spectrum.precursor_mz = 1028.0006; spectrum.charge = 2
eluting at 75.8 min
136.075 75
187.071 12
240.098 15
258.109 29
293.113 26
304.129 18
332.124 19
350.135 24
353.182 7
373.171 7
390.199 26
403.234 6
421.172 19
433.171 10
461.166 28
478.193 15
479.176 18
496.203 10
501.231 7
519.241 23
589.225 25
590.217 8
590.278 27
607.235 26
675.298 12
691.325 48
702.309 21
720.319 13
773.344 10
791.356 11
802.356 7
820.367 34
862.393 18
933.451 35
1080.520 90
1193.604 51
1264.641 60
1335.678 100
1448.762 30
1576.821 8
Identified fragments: y3 +NEK at 390.199, y4 +E at 519.241, y5 +A at 590.278, y6 +T at 691.325, y7 +E at 820.367, y8 +L at 933.451, y9 +F at 1080.520, y10 +I at 1193.604, y11 +A at 1264.641, y12 +A at 1335.678, y13 +I at 1448.762, y14 +Q at 1576.821, b2 +EG at 187.071, b3 +Y at 350.135, b4 +E at 479.176, b5 +Q at 607.235, b6 +I at 720.319, b7 +A at 791.356, b8 +A at 862.393, y3-17 at 373.171, y4-18 at 501.231, y7-18 at 802.356, b3-18 at 332.124, b4-18 at 461.166, b5-18 at 589.225, b6-18 at 702.309, b7-18 at 773.344, int(EQ-18) at 240.098, int(EQ) at 258.109, int(YE) at 293.113, int(AAIF) at 403.234, int(YEQ) at 421.172, int(GYEQ) at 478.193, immonium Y at 136.075
Suggested sequence: EGYEQIAAIFLETAENEK [99%]
Chemical formula: C91H139N21O33
Theoretical neutral mass: 2053.9844 Da
Bonds covered: 14 of 17
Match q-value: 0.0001
Protein match: Rubrerythrin family protein (GQ588_04790, A0A857DHP0)
Taxon: Dehalobacter restrictus

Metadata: The specimen is from Dehalobacter restrictus. Enzyme: trypsin. Note that the data were acquired on Orbitrap Exploris 480 with HCD fragmentation.